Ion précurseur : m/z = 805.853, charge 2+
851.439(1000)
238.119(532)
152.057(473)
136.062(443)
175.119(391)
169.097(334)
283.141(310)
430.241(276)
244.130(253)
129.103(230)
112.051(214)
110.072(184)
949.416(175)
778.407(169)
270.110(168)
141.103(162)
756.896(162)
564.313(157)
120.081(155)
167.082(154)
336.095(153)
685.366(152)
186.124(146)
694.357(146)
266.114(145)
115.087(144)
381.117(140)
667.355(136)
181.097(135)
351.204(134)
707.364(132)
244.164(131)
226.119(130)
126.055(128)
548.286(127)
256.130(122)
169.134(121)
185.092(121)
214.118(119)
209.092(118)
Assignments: 175.12 is y1; 430.24 is y4; 685.37 is y7; 949.42 is y9; 214.12 is b2; 381.12 is b3; 667.36 is y7-H2O; 851.44 is y9-H3PO4; 283.14 is b3-H3PO4; 564.31 is b6-H3PO4; 186.12 is a2; 238.12 is int. PAS-H2O; 256.13 is int. PAS; 336.10 is int. S(ph)PA
Candidate: NVS(ph)PALPS(ph)PASPTGR
Posterior probability: 0.50
Alternative assignments: NVS(ph)PALPSPAS(ph)PTGR 0.40
Source protein: PHD-type domain-containing protein (NCU00423, Q7RXT5) | Observed mass: 1609.691 Da

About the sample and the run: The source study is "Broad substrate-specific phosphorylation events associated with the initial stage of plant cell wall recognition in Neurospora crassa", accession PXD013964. The sample comes from Neurospora crassa. Protease for the digest: trypsin. Instrument | Q Exactive.